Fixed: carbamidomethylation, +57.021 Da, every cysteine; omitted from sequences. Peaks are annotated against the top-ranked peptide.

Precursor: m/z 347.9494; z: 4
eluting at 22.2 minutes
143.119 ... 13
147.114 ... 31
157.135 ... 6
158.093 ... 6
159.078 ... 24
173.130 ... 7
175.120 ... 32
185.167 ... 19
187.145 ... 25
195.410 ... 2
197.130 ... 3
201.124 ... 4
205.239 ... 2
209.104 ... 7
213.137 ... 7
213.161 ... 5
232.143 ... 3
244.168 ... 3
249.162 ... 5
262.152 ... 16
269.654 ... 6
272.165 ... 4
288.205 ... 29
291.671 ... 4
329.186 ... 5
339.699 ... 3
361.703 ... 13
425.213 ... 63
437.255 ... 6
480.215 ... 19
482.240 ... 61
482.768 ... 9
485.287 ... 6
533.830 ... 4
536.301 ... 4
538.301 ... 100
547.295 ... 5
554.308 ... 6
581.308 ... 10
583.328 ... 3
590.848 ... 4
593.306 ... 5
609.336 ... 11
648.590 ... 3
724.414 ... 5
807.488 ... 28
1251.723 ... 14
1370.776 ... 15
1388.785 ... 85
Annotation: precursor 1388.785; y1 175.120; y2 288.205; y11 1251.723; b7^2 361.703; b9^2 482.768; b2 209.104; y3^2 213.137; y1-NH3 158.093; y4 554.308; y6 724.414; y9^2 533.830; y4-H2O 536.301; y10^2 590.848
Ranked matches:
1. HANTK[Methyl]VGLEHLR | fairly confident
PTMs: methylation on K5 | Elemental formula: C60H101N21O17 | Calculated monoisotopic mass: 1387.7684 Da | Precursor mass error: +0.0 ppm | Bonds covered: 9 of 11 | Precursor neutral mass: 1387.768 Da

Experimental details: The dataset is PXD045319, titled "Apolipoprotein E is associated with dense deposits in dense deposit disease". This one is from Homo sapiens. FFPE kidney sections; glomeruli laser-microdissected, heat-extracted in Tris/zwittergent, reduced (TCEP), alkylated, trypsin/LysC digested; nanoLC C18 80-min gradient, DDA on Orbitrap Exploris 480 or Q Exactive HF. Experimental condition: material: laser-microdissected glomeruli (FFPE kidney biopsy); clinical group: dense deposit disease. Enzymatic digestion was performed using trypsin.